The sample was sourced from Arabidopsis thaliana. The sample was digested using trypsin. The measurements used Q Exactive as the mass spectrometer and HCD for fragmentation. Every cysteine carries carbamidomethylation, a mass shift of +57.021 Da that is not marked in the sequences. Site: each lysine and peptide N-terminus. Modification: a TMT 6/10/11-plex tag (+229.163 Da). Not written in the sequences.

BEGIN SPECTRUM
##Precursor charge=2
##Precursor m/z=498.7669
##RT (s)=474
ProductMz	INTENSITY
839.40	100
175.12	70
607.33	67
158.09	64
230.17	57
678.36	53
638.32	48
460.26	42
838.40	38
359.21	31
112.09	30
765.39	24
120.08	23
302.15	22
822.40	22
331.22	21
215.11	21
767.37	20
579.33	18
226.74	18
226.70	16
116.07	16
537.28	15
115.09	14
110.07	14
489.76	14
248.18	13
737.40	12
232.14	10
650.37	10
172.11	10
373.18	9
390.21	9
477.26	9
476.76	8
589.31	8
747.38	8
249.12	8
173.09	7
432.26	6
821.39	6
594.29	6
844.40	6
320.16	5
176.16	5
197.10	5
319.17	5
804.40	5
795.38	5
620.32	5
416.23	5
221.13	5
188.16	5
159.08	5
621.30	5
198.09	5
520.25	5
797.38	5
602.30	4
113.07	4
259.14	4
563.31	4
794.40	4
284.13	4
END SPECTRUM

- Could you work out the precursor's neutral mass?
  995.519 Da, from (m/z − 1.00728) × 2.

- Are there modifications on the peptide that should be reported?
  The answer is no.

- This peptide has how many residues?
  It has 7 residues.

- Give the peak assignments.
  112.09 (R-NH3 immonium); 120.08 (F immonium); 158.09 (y1-NH3); 159.08 (internal AS); 175.12 (y1); 215.11 (y2-NH3); 221.13 (internal TF-CO); 230.17 (whole tag); 232.14 (y2); 249.12 (internal TF); 302.15 (y3-NH3); 319.17 (y3); 320.16 (internal TFA); 331.22 (a1); 359.21 (b1); 373.18 (y4-NH3); 390.21 (y4); 432.26 (a2); 460.26 (b2); 489.76 (precursor-H2O^2); 520.25 (y5-NH3); 579.33 (a3); 589.31 (b3-H2O); 607.33 (b3); 620.32 (y6-H2O); 621.30 (y6-NH3); 638.32 (y6); 650.37 (a4); 678.36 (b4); 737.40 (a5); 747.38 (b5-H2O); 765.39 (b5); 804.40 (b6-H2O)

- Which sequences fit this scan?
    ETFASGR | 99%

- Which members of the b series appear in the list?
  b1, b2, b3, b4 and b5.